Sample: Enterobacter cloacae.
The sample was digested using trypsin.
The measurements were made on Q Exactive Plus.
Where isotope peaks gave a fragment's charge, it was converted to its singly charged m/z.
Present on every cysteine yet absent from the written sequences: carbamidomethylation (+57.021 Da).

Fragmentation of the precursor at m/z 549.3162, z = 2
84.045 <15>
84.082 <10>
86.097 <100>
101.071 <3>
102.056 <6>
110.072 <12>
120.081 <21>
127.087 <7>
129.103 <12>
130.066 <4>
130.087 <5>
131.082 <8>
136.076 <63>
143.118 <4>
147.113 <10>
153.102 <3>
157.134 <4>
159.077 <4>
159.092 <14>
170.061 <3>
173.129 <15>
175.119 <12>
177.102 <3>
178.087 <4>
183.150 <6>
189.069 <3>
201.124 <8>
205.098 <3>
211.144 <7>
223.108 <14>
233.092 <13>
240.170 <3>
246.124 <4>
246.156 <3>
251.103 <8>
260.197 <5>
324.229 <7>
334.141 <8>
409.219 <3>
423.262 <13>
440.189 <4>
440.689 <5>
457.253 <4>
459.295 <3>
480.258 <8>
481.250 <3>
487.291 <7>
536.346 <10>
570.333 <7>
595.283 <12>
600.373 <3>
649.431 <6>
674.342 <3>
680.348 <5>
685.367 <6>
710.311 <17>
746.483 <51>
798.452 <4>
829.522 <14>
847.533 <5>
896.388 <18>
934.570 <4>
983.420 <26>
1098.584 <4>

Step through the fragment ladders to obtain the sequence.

The precursor appears at m/z 549.3162 with charge 2+; its neutral mass is 1096.618 Da.

We read the y series from the C-terminus, starting from water plus a proton (19.018):
y1 147.113: +128.095 = K
y2 260.197: +113.084 = L/I
y3 423.262: +163.065 = Y
y4 536.346: +113.084 = L/I
y5 649.431: +113.085 = L/I
y6 746.483: +97.052 = P
y7 847.533: +101.050 = T
y8 934.570: +87.037 = S
Step from the last y ion to MH+: 163.06 = Y

So the match is YSTPLLYLK, and its mass works out to 1096.617 Da. Telling L from I takes more than these masses.

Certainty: 0.99
Matched peaks: y1 147.113; y2 260.197; y3 423.262; y4 536.346; y5 649.431; y6 746.483; y7 847.533; y8 934.570; b2 251.103; y1-18 129.103; y1-17 130.087; y7-18 829.522; b2-18 233.092; b3-18 334.141; a2 223.108; PL-28 internal 183.150; PL internal 211.144; PLL internal 324.229; PLLY internal 487.291; Imm-K-17 84.082; Imm-L/I 86.097; Imm-Y 136.076